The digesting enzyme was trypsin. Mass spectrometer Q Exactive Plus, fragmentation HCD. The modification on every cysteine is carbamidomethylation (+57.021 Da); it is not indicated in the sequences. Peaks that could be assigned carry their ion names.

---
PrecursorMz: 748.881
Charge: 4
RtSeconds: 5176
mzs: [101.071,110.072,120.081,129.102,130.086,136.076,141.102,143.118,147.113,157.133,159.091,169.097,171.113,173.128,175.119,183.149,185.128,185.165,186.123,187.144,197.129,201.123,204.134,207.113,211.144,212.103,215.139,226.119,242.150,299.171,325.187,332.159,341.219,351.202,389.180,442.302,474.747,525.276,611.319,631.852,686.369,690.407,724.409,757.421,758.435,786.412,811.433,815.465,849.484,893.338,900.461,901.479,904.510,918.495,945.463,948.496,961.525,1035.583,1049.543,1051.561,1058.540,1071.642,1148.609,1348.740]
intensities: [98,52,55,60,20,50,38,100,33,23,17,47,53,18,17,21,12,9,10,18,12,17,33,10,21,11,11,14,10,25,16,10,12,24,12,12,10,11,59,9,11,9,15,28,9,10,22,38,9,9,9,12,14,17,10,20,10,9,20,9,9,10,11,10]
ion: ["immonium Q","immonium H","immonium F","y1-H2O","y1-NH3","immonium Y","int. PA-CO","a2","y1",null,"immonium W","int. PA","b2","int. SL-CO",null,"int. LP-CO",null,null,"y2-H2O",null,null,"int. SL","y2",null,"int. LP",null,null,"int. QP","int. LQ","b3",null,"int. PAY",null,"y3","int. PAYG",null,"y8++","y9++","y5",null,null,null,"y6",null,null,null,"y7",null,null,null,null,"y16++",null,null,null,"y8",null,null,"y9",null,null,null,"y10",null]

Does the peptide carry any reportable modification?
Yep: oxidation on M10.

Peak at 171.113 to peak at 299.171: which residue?
Gap: 128.058 | Match: glutamine (Q) | Residue mass: 128.059

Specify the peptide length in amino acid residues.
Number of residues: 27.

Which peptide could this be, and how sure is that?
GLQPAYGYGM(ox)HPAWVSLVTHSLPYFGK, probability 99%

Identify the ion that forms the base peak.
The identity of the m/z 143.118 peak is a2: the first 2 residues (GL), charge 1+, minus CO.

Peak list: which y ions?
y1, y2, y3, y5, y6, y7, y8, y9, y10 and y16.

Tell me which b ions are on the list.
b2 and b3.